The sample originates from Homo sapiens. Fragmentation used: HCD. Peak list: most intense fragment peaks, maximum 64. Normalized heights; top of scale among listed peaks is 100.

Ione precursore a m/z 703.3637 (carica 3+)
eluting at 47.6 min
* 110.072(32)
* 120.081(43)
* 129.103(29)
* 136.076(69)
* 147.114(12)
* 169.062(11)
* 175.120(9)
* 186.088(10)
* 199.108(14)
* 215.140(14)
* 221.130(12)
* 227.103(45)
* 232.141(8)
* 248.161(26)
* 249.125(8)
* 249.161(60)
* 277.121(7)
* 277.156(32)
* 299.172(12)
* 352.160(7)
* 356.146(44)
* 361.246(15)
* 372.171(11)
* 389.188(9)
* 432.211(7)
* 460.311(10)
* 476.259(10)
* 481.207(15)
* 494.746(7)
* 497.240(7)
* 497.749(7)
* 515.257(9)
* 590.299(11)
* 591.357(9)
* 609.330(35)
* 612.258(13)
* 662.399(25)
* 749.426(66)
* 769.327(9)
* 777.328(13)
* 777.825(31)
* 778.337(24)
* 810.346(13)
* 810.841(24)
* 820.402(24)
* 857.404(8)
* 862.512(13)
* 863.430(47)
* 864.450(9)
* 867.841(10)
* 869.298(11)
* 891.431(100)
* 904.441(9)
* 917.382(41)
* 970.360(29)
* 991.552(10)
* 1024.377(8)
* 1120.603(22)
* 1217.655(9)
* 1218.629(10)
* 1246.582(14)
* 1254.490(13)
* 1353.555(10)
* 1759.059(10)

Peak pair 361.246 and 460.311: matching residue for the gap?
The residue mass of valine (V) is 99.068, which matches the gap of 99.065.

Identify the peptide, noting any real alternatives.
1) (+43.01)-GGGQTKTFAPEEISAMVLTK (prob. 0.99)

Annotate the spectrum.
[(891.431, "b(9)"), (749.426, "y(7)"), (356.146, "internal PEE"), (120.081, "imm. F"), (609.330, "y(11)²⁺"), (129.103, "y(1)-H2O"), (248.161, "y(2)"), (662.399, "y(6)"), (820.402, "b(8)"), (1120.603, "y(10)"), (361.246, "y(3)"), (1246.582, "b(12)"), (862.512, "y(8)"), (147.114, "y(1)"), (460.311, "y(4)"), (991.552, "y(9)"), (389.188, "internal SAMV"), (1217.655, "y(11)"), (591.357, "y(5)"), (494.746, "b(10)²⁺")]

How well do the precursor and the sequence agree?
With a calculated m/z of 703.3613, the error comes to +3.5 ppm.

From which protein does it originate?
Endoplasmic reticulum chaperone BiP (HSPA5, P11021), residues 133 to 152.

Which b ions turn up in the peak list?
b8, b9, b10 and b12.

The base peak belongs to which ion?
The signal at m/z 891.431 is annotated b(9): the first 9 residues (GGGQTKTFA), charge 1+.